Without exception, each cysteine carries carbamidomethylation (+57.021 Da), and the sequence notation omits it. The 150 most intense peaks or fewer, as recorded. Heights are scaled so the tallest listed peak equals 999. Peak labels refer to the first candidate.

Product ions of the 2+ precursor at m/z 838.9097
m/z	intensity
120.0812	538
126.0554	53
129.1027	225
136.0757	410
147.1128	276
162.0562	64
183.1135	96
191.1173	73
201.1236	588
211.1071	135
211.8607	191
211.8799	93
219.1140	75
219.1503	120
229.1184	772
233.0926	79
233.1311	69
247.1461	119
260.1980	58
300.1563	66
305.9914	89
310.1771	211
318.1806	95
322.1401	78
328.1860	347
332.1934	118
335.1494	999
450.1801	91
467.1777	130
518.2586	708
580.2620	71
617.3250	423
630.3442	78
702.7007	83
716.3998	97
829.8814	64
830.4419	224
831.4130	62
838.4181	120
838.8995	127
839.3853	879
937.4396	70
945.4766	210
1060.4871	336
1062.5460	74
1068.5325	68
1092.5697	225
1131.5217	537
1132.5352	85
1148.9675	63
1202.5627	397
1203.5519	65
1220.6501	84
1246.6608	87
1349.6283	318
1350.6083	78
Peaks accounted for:
  147.1128 y1
  332.1934 y3
  518.2586 y5
  716.3998 y7
  830.4419 y8
  945.4766 y9
  1131.5217 y11
  1202.5627 y12
  1349.6283 y13
  229.1184 b2
  328.1860 b3
  617.3250 b6
  1060.4871 b10
  129.1027 y1-H2O
  211.1071 b2-H2O
  310.1771 b3-H2O
  201.1236 a2
  191.1173 FA-CO internal
  219.1140 FA internal
  219.1503 VF-CO internal
  247.1461 VF internal
  318.1806 VFA internal
  120.0812 Imm-F
Leading candidate: EVVFAADDNVVGENAK - 99%
Precursor mass error: -0.3 ppm | Explained intensity: 58% | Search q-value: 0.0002 | Precursor neutral mass: 1675.805 Da | Stretches of unproven order: E1-V2, G12-E13, N14-A15

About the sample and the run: The biological material was derived from Clostridioides difficile 630. Conditions of this sample: strain: 630; material: spores; extract: total spore proteins, urea 8 M. The proteins were cleaved with trypsin. Acquired on Q Exactive HF with HCD.